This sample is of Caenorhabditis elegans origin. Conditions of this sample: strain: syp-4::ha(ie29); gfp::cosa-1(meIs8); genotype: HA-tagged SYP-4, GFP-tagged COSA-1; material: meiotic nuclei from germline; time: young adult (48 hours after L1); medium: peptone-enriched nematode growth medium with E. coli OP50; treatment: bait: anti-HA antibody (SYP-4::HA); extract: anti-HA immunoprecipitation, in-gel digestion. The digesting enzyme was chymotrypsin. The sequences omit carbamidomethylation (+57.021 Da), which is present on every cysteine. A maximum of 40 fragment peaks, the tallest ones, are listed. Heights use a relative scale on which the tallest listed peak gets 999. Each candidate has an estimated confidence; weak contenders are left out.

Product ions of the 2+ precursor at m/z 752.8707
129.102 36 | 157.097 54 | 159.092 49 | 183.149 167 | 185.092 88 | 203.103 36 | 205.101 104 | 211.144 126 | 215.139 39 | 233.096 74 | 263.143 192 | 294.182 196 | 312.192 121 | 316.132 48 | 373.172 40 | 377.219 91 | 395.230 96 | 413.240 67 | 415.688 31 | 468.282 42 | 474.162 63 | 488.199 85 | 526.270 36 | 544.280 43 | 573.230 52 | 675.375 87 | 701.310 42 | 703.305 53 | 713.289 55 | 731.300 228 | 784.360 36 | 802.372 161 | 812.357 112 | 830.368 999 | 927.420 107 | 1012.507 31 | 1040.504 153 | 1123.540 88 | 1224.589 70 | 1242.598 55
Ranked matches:
- KEDDGWVPITTML (99%)
Modifications: none; Elemental formula: C67H105N15O22S; Theoretical neutral mass: 1503.7279 Da; Error: -0.7 ppm; Bond coverage: 7 of 12; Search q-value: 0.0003
Fragment annotation:
129.102 36 ? | 157.097 54 ? | 159.092 49 imm. W | 183.149 167 int PI-CO | 185.092 88 int TT-H2O | 203.103 36 int TT | 205.101 104 int TM-CO | 211.144 126 int PI | 215.139 39 int IT | 233.096 74 int TM | 263.143 192 y2 | 294.182 196 int PIT-H2O | 312.192 121 int PIT | 316.132 48 ? | 373.172 40 b3 | 377.219 91 ? | 395.230 96 ? | 413.240 67 int PITT | 415.688 31 b7^2 | 468.282 42 ? | 474.162 63 int DDGW | 488.199 85 b4 | 526.270 36 ? | 544.280 43 int PITTM | 573.230 52 ? | 675.375 87 y6 | 701.310 42 ? | 703.305 53 a6 | 713.289 55 b6-H2O | 731.300 228 b6 | 784.360 36 ? | 802.372 161 a7 | 812.357 112 b7-H2O | 830.368 999 b7 | 927.420 107 b8 | 1012.507 31 a9 | 1040.504 153 b9 | 1123.540 88 b10-H2O | 1224.589 70 b11-H2O | 1242.598 55 b11